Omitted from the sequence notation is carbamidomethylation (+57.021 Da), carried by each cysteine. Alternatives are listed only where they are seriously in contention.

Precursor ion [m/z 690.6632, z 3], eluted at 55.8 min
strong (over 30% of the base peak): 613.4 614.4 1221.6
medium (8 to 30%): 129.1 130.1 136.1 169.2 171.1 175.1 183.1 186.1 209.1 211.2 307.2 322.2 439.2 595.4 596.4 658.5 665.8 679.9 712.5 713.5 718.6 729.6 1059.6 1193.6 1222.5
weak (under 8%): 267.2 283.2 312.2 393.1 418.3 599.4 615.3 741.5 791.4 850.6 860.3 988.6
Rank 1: FDRDYYMTEHVPLVER (strong, 90%)
Calculated mass: 2068.9677 Da
Precursor error: +0.1 ppm
Bonds covered: 5 of 15
Source protein: Ethyl tert-butyl ether degradation EthD (MSMEG_2953, A0QWI4)
Position in protein: 16-31
Taxon: Mycolicibacterium smegmatis
Measured neutral mass: 2068.968 Da
Order not fixed by the main ion series: F1-Y6, M7-E9, P12-E15
Fragment annotation: 175.1 = y1, 613.4 = y5, 307.2 = y5++, 712.5 = y6, 860.3 = b6, 1221.6 = b9, 679.9 = b10++, 729.6 = b11++, 595.4 = y5-H2O, 1193.6 = y10-NH3 or a9, 136.1 = imm Y, 614.4 = y5 isotope, 713.5 = y6 isotope, 1222.5 = b9 isotope

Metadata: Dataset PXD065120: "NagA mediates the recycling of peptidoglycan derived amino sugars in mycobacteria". The biological source of the sample is Mycolicibacterium smegmatis. Conditions of this sample: material: whole cells; medium: Middlebrook 7H9; time: mid-exponential phase (OD600 0.8); genotype: wild type. Cleavage enzyme: trypsin. Data acquired on Orbitrap Fusion. The fragment scans are low resolution (about ±0.5 m/z).